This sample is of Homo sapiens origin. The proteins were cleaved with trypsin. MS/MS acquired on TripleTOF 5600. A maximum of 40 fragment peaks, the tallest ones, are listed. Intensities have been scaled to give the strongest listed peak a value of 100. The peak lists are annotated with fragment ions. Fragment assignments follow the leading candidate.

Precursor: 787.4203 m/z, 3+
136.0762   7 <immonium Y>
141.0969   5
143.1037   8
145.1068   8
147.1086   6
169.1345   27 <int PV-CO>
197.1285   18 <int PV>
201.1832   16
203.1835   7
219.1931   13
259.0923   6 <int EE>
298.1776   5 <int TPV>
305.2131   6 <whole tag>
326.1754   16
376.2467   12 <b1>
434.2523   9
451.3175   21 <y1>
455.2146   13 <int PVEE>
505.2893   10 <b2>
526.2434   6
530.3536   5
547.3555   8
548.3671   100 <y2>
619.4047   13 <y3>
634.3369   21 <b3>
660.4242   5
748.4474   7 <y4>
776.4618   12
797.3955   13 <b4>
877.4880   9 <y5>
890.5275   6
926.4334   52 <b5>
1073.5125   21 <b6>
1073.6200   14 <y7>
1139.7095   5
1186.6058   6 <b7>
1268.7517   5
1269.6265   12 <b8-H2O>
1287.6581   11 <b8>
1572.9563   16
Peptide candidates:
- (+304.21)-AEEYEFLTPVEEAPK(+304.21) [very strong]
Molecular formula: C94[13C]14H166N22[15N]2O34
Error: -0.8 ppm
Explained intensity: 72%
Backbone bonds with an ion: 13 of 14
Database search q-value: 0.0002
Source protein: Rho GDP-dissociation inhibitor 1 (ARHGDIA, P52565)
Species: Homo sapiens
Neutral mass: 2359.239 Da